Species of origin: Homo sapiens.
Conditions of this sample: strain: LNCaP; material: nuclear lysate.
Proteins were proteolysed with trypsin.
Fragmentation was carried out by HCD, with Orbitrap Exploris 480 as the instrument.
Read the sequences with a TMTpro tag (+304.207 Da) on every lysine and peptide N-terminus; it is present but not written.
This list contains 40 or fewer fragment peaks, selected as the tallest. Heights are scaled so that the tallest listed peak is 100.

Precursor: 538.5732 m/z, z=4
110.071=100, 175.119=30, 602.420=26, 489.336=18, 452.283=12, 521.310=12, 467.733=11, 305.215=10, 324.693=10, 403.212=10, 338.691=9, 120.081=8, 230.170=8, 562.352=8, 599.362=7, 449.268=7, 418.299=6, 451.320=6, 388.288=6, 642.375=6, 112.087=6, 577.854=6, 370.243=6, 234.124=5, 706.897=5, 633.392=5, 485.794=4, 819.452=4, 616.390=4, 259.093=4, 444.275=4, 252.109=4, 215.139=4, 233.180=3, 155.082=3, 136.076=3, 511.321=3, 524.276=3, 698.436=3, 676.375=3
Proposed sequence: GSLAADKVVEEIRR 90%
Modified residues: only the fixed ones | Formula: C81[13C]14H165N23[15N]4O28 | Calculated mass: 2150.2668 Da | Cleavages seen: 5 of 13 | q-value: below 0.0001 | Residues whose order the peaks leave open: G1-S2, A5-D6, K7-R13
Explained peaks: 175.119 is y1+, 305.215 is tag ion, 562.352 is b3+, 449.268 is b2+, 112.087 is immonium R-NH3, 633.392 is b4+, 819.452 is b6+